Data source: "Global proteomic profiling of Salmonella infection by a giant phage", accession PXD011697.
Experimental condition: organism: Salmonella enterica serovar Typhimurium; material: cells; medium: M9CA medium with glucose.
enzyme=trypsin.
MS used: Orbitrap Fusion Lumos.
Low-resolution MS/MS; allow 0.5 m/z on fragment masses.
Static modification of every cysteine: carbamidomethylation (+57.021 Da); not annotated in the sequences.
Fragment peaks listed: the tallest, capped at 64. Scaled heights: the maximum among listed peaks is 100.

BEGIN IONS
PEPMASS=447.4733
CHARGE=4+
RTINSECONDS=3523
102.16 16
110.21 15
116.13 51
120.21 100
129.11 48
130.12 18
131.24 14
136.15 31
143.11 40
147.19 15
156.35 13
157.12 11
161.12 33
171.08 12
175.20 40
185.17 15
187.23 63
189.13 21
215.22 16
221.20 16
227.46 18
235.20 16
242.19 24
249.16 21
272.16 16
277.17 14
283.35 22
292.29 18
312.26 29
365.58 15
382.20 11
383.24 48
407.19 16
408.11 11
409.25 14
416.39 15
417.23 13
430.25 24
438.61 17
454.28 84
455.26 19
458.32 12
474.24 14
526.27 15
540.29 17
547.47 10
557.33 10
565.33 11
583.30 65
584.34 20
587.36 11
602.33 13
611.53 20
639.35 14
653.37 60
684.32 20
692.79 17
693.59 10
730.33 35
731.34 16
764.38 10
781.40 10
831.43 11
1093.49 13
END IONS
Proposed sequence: STTLYKDFTFEAAHR - secure
Mods: none; Precursor mass error: -2.5 ppm; Intensity explained: 47%; Cleavages seen: 11 of 14; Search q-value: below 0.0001; Observed mass: 1785.864 Da; Order not shown by the fragments: S1-T2, T3-L4, D7-F8
Explained peaks:
110.21	imm. H
120.21	imm. F
136.15	imm. Y
161.12	a2
171.08	b2-H2O
175.20	y1
189.13	b2
272.16	b3-H2O
292.29	y5++
312.26	y2
383.24	y3
416.39	y7++
454.28	y4
455.26	y4 13C
547.47	y9++
565.33	y5-H2O
583.30	y5
584.34	y5 13C
611.53	y10++
692.79	y11++
730.33	y6
731.34	y6 13C
831.43	y7
1093.49	y9